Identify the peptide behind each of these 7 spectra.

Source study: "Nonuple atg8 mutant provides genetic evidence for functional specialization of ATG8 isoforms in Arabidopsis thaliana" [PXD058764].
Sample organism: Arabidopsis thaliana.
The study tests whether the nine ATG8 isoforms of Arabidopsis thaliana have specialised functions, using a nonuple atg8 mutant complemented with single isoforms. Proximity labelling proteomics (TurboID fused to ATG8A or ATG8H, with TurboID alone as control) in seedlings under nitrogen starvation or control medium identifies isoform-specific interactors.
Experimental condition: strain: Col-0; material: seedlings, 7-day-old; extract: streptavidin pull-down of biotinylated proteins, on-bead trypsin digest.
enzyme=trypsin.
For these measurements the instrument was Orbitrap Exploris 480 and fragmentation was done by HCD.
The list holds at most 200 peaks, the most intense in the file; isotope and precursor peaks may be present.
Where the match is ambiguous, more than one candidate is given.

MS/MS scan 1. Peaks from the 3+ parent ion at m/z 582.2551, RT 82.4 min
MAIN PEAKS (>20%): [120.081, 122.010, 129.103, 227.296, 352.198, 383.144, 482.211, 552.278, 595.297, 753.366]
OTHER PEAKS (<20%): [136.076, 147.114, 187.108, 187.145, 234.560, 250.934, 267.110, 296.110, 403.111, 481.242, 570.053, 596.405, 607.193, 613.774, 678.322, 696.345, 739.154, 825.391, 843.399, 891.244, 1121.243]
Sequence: TLHEAFSGC(mmts)GTIVSC(mmts)K
How sure: 0.99
Other possibilities: -
PTMs: methylthio (MMTS) blocking on C9 and methylthio (MMTS) blocking on C15 | Elemental formula: C72H117N19O23S4
What each peak is: F immonium (120.08), y1-H2O (129.10), y1 (147.11), int. VS (187.11), a2 (187.15), int. HE (267.11), y2 (296.11), b3 (352.20), y3 (383.14), b4 (481.24), y4 (482.21), b5 (552.28), y5 (595.30), y6 (696.35), y7 (753.37), b8-H2O (825.39), b8 (843.40)

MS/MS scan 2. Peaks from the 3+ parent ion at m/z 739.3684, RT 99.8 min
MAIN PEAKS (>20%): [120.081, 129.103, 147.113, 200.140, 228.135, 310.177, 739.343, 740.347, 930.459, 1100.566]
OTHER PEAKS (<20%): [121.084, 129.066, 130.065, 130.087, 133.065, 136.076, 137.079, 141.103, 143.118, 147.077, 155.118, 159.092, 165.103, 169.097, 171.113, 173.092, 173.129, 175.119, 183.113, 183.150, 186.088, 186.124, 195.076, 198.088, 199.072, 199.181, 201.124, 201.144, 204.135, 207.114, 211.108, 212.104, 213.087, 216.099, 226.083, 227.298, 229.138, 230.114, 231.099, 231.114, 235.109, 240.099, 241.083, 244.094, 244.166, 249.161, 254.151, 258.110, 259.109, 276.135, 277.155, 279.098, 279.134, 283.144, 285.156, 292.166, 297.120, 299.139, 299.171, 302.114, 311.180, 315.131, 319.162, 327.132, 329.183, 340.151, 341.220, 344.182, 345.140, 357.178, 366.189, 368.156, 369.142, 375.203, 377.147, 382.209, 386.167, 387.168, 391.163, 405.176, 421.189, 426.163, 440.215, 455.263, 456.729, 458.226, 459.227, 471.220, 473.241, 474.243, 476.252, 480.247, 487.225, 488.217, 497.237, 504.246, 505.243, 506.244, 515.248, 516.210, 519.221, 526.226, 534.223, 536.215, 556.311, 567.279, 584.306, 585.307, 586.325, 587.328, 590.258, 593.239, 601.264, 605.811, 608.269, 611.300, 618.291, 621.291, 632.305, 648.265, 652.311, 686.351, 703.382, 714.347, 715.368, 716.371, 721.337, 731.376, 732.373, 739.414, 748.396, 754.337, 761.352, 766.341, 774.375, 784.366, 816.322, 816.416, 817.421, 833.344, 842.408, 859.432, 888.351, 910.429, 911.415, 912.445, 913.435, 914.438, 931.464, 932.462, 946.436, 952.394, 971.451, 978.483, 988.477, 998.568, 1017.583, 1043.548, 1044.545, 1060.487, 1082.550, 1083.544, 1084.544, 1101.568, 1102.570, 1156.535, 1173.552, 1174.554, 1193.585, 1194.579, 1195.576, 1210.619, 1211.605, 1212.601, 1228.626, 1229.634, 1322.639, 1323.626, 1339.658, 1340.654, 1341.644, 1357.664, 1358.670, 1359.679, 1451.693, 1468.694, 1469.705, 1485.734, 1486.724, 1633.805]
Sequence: NIINEFQEQGLNTELYYK
How sure: 0.99
Other possibilities: -
PTMs: none | Elemental formula: C100H150N24O33
What each peak is: F immonium (120.08), F immonium 13C (121.08), y1-H2O (129.10), y1-NH3 (130.09), Y immonium (136.08), Y immonium 13C (137.08), int. GL-CO (143.12), y2-NH3(2+) (147.08), y1 (147.11), int. GL (171.11), int. QG (186.09), int. NT-H2O (198.09), a2 (200.14), a2 13C (201.14), b2-NH3 (211.11), int. TE-H2O (213.09), int. NT (216.10), int. NE-H2O (226.08), b2 (228.14), b2 13C (229.14), int. QE-CO (230.11), int. TE (231.10), int. QE-H2O (240.10), int. NE (244.09), int. LY-CO (249.16), int. QE (258.11), int. FQ (276.14), int. LY (277.16), y4-NH3(2+) (285.16), y2-H2O (292.17), int. EQG-H2O (297.12), int. QGL (299.17), y2 (310.18), y2 13C (311.18), int. EQG (315.13), int. NTE-H2O (327.13), int. LNT (329.18), b3 (341.22), int. TEL (344.18), int. NTE (345.14), int. INE (357.18), int. QEQ-H2O (368.16), int. QEQ (386.17), int. EFQ-H2O (387.17), int. NEF (391.16), int. EFQ (405.18), b4 (455.26), y7-H2O(2+) (456.73), int. LNTE (458.23), int. LNTE 13C (459.23), y3 (473.24), y3 13C (474.24), int. INEF (504.25), int. NEFQ (519.22), int. EFQE (534.22), a5 (556.31), b5-NH3 (567.28), b5 (584.31), b5 13C (585.31), y4 (586.33), y4 13C (587.33), y10-H2O(2+) (605.81), a6 (703.38), b6-NH3 (714.35), y5 (715.37), y5 13C (716.37), b6 (731.38), b6 13C (732.37), y6 (816.42), y6 13C (817.42), b7-NH3 (842.41), b7 (859.43), y7-H2O (912.45), y7-NH3 (913.44), y7-NH3 13C (914.44), y7 (930.46), y7 13C (931.46), y7 13C2 (932.46), b8-NH3 (971.45), b8 (988.48), y8 (1043.55), y8 13C (1044.55), y9-H2O (1082.55), y9-NH3 (1083.54), y9-NH3 13C (1084.54), y9 (1100.57), y9 13C (1101.57), y9 13C2 (1102.57), b10-NH3 (1156.54), b10 (1173.55), b10 13C (1174.55), y10-H2O (1210.62), y10-NH3 (1211.61), y10-NH3 13C (1212.60), y10 (1228.63), y10 13C (1229.63), y11-H2O (1339.66), y11-H2O 13C (1340.65), y11 (1357.66), y11 13C (1358.67), y11 13C2 (1359.68), y12-NH3 (1468.69), y12-NH3 13C (1469.71), y12 (1485.73)

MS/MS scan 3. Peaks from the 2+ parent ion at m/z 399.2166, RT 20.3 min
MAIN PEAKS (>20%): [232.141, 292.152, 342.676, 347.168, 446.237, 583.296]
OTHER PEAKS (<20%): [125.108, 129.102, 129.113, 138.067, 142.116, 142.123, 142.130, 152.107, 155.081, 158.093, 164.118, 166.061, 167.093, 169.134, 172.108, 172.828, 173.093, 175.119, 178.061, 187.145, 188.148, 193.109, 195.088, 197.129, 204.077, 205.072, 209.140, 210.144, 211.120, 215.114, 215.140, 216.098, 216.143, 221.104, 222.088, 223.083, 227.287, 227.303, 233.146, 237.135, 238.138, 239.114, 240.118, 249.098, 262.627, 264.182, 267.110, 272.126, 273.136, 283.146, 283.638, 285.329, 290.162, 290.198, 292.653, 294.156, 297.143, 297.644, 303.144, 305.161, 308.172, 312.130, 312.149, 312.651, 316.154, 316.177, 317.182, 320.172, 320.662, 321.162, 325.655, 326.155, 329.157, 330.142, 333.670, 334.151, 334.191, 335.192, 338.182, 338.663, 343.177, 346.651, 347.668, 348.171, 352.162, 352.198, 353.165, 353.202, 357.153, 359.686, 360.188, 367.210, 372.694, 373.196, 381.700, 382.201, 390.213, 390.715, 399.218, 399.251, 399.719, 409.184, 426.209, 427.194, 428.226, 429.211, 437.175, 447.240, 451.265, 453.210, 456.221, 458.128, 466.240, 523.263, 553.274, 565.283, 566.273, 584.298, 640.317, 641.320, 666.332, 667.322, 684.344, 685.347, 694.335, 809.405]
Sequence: LTHVDGR
How sure: 0.99
Other possibilities: -
PTMs: none | Elemental formula: C33H56N12O11
What each peak is: R immonium (129.11), y1-NH3 (158.09), y1 (175.12), a2 (187.15), a2 13C (188.15), b2-H2O (197.13), int. HV-CO (209.14), int. HV-CO 13C (210.14), int. TH-CO (211.12), y2-NH3 (215.11), b2 (215.14), b2 13C (216.14), int. TH-H2O (221.10), y2 (232.14), y2 13C (233.15), int. HV (237.14), int. HV 13C (238.14), int. TH (239.11), int. TH 13C (240.12), int. VDG (272.13), y5-H2O(2+) (283.15), y5-NH3(2+) (283.64), y5(2+) (292.15), y5(2+) 13C (292.65), int. THV-H2O (320.17), y3-H2O (329.16), y3-NH3 (330.14), y6-H2O(2+) (333.67), b3-H2O (334.19), b3-H2O 13C (335.19), int. THV (338.18), y6(2+) (342.68), y6(2+) 13C (343.18), y3 (347.17), y3 13C (348.17), int. HVD (352.16), b3 (352.20), int. HVD 13C (353.17), b3 13C (353.20), prec-H2O(2+) (390.21), prec-H2O(2+) 13C (390.72), prec(2+) (399.22), prec(2+) 13C (399.72), int. HVDG (409.18), y4-H2O (428.23), y4-NH3 (429.21), y4 (446.24), y4 13C (447.24), b4 (451.27), int. THVD (453.21), y5-H2O (565.28), y5-NH3 (566.27), y5 (583.30), y5 13C (584.30), y6-H2O (666.33), y6-NH3 (667.32), y6 (684.34), y6 13C (685.35)

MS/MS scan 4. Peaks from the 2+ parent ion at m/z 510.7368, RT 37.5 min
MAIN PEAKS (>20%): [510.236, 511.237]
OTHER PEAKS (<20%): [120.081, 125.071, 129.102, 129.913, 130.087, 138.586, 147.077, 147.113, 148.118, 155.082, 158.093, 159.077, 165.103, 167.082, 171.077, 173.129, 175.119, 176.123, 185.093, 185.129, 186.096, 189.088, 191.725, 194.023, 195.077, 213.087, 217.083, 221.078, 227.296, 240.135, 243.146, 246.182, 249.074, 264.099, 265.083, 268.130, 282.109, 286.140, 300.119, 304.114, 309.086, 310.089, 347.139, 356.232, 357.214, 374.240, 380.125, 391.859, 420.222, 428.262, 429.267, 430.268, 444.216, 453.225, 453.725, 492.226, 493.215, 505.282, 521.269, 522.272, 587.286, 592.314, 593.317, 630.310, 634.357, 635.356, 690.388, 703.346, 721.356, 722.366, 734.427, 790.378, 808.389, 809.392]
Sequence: DPSESMQVK
How sure: 0.99
Other possibilities: -
PTMs: none | Elemental formula: C41H69N11O17S
What each peak is: y1-H2O (129.10), y1-NH3 (130.09), y1 (147.11), y1 13C (148.12), a2 (185.09), a2 13C (186.10), b2-H2O (195.08), b2 (213.09), y2 (246.18), b3-H2O (282.11), b3 (300.12), int. SES (304.11), int. SMQ (347.14), y3-H2O (356.23), y3-NH3 (357.21), y3 (374.24), y8-H2O(2+) (444.22), y8(2+) (453.23), y8(2+) 13C (453.73), y4 (505.28), y5 (592.31), y5 13C (593.32), y6-H2O (703.35), y6 (721.36), y6 13C (722.37), y7-H2O (790.38), y7 (808.39), y7 13C (809.39)

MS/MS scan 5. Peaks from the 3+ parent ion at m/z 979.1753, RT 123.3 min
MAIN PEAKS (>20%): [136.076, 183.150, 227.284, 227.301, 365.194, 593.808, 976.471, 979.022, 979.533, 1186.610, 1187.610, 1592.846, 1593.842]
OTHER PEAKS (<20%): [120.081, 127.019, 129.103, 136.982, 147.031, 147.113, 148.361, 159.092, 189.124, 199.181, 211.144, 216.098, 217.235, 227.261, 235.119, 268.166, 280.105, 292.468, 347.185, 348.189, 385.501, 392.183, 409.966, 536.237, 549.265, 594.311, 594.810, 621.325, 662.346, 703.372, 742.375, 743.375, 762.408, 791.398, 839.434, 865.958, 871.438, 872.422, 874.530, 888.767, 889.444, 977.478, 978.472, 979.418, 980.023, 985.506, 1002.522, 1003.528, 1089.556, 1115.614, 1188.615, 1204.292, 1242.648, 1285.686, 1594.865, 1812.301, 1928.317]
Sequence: LINTDNAFLLGSYLDVPIGQEINSSGGK
How sure: 0.90
Other possibilities: -
PTMs: none | Elemental formula: C130H207N33O44
What each peak is: F immonium (120.08), y1-H2O (129.10), Y immonium (136.08), y1 (147.11), int. PI-CO (183.15), a2 (199.18), int. PI (211.14), int. NT (216.10), int. PIG (268.17), y4 (348.19), int. YLD (392.18), y6 (549.27), y12(2+) (593.81), y12(2+) 13C (594.31), y12(2+) 13C2 (594.81), y7 (662.35), b7 (742.38), b7 13C (743.38), y8 (791.40), b8-H2O (871.44), b8-NH3 (872.42), b8 (889.44), y10 (976.47), y10 13C (977.48), b9-NH3 (985.51), b9 (1002.52), b9 13C (1003.53), y11 (1089.56), b10 (1115.61), y12 (1186.61), y12 13C (1187.61), y12 13C2 (1188.62), b12-NH3 (1242.65), y13 (1285.69)

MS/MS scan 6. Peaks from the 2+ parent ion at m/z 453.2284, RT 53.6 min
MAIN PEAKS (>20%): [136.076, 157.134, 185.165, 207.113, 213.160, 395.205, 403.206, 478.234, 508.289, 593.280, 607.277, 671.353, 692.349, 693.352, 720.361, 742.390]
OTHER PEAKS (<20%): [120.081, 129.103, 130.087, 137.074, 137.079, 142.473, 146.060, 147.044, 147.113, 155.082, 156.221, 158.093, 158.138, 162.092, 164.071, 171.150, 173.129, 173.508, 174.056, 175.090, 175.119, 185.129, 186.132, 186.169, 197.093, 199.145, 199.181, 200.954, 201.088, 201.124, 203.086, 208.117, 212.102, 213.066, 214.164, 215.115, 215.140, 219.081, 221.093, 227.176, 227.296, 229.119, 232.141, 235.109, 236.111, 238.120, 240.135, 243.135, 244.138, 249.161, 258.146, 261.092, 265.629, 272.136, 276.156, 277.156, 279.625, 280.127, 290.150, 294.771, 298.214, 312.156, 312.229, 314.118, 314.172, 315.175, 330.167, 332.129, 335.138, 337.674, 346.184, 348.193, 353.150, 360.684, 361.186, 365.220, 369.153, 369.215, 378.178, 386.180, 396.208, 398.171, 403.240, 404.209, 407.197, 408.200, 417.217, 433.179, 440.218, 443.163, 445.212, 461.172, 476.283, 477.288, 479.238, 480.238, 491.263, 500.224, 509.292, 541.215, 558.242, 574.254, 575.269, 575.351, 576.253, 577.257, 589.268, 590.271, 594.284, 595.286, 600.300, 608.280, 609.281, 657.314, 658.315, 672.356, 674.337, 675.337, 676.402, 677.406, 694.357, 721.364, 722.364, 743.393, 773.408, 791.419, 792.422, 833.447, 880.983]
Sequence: YAYIYGR
How sure: 0.99
Other possibilities: -
PTMs: none | Elemental formula: C44H60N10O11
What each peak is: Y immonium (136.08), Y immonium 13C (137.08), y1-NH3 (158.09), y1 (175.12), a2 (207.11), a2 13C (208.12), y2-NH3 (215.12), y2 (232.14), b2 (235.11), b2 13C (236.11), int. AYI (348.19), y3-NH3 (378.18), y3 (395.21), y3 13C (396.21), b3 (398.17), int. YIY (440.22), y4-NH3 (491.26), y4 (508.29), y4 13C (509.29), y5 (671.35), y5 13C (672.36), y6 (742.39), y6 13C (743.39)

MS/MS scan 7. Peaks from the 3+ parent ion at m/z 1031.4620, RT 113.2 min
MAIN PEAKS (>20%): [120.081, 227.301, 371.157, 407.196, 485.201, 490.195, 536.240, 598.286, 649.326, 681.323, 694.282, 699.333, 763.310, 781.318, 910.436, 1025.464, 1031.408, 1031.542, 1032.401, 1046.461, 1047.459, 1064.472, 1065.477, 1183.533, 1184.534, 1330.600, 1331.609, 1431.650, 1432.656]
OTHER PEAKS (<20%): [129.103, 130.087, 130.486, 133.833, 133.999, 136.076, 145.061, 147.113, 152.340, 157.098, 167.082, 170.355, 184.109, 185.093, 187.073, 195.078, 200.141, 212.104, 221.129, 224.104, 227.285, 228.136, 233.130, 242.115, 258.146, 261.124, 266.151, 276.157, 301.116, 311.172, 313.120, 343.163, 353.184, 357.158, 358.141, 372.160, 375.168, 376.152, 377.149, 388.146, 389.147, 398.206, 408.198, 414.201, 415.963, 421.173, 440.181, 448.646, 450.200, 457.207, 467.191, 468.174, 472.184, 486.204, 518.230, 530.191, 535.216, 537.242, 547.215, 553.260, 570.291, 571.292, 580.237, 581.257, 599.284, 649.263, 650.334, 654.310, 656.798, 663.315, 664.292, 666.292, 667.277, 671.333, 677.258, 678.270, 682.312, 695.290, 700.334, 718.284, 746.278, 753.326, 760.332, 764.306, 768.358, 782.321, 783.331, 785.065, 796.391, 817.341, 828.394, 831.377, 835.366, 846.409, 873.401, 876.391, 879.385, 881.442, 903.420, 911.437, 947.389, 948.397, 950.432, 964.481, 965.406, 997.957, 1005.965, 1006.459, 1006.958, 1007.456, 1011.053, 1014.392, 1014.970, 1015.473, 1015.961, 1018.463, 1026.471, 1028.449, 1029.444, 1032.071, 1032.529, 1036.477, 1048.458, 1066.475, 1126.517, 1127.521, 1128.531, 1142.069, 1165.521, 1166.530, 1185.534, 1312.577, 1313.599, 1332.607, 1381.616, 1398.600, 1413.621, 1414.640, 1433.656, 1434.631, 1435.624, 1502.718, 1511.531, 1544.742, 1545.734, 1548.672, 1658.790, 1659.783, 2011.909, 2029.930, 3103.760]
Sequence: NPYDGFSPSVPSGENLTFGTDNFIEMEK
How sure: 0.99
Other possibilities: -
PTMs: none | Elemental formula: C137H198N32O48S
What each peak is: F immonium (120.08), y1-H2O (129.10), y1-NH3 (130.09), Y immonium (136.08), int. SG (145.06), y1 (147.11), int. SP-CO (157.10), int. SP-H2O (167.08), a2 (184.11), int. SP (185.09), int. GE (187.07), b2-NH3 (195.08), int. NL-CO (200.14), b2 (212.10), int. PSG-H2O (224.10), int. NL (228.14), int. PY-CO (233.13), int. PSG (242.12), y2-H2O (258.15), int. PY (261.12), y2 (276.16), int. GEN (301.12), b3-H2O (357.16), b3-NH3 (358.14), int. PSGE (371.16), int. PSGE 13C (372.16), b3 (375.17), int. PYD (376.15), int. DNF (377.15), int. SGEN (388.15), y3 (407.20), y3 13C (408.20), int. GENL (414.20), int. FGTD (421.17), b4-H2O (472.18), int. PSGEN (485.20), int. PSGEN 13C (486.20), b4 (490.20), y4-H2O (518.23), b5-NH3 (530.19), y4 (536.24), y4 13C (537.24), b5 (547.22), int. PSGENL (598.29), int. PSGENL 13C (599.28), y5 (649.33), y5 13C (650.33), y11-H2O(2+) (656.80), a6 (666.29), int. PYDGFS (667.28), b6-NH3 (677.26), b6 (694.28), b6 13C (695.29), a7 (753.33), b7-H2O (763.31), b7 (781.32), b7 13C (782.32), b7 13C2 (783.33), y6 (796.39), y7 (910.44), y7 13C (911.44), b9-H2O (947.39), b9-H2O 13C (948.40), b9 (965.41), y18-H2O(2+) (1005.97), y18-H2O(2+) 13C (1006.46), y18-H2O(2+) 13C2 (1006.96), y18-H2O(2+) 13C3 (1007.46), y18(2+) (1014.97), y18(2+) 13C (1015.47), y8 (1025.46), y8 13C (1026.47), a10 (1036.48), b10-H2O (1046.46), b10-H2O 13C (1047.46), b10-H2O 13C2 (1048.46), b10 (1064.47), b10 13C (1065.48), b10 13C2 (1066.48), y9 (1126.52), y9 13C (1127.52), y9 13C2 (1128.53), y10-H2O (1165.52), y10-H2O 13C (1166.53), y10 (1183.53), y10 13C (1184.53), y10 13C2 (1185.53), y11 (1330.60), y11 13C (1331.61), y11 13C2 (1332.61), y12-NH3 (1414.64), y12 (1431.65), y12 13C (1432.66), y12 13C2 (1433.66), b14 (1434.63), b14 13C (1435.62), y13 (1544.74), y13 13C (1545.73), b15 (1548.67), y14 (1658.79), y14 13C (1659.78), y18-NH3 (2011.91)